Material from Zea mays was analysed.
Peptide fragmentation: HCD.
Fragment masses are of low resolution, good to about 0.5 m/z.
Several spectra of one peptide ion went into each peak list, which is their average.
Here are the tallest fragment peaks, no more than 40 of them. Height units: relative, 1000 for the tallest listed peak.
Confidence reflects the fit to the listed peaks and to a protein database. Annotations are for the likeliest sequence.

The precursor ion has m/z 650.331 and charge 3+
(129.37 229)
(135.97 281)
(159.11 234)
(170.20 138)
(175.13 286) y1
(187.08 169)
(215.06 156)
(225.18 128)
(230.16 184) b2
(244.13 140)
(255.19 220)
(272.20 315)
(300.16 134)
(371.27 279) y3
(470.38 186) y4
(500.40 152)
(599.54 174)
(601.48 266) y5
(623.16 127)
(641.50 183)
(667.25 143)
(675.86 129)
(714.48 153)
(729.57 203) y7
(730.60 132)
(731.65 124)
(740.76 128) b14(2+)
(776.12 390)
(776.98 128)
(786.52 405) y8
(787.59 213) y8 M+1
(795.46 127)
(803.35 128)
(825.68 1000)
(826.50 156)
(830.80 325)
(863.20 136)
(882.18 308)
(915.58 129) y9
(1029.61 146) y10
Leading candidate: TQVTVEYVNEGGAMVPVR
Assignment confidence: confident
Mods: none; Elemental formula: C84H137N23O28S; Share of listed intensity explained: 28%; Backbone bonds with an ion: 9 of 17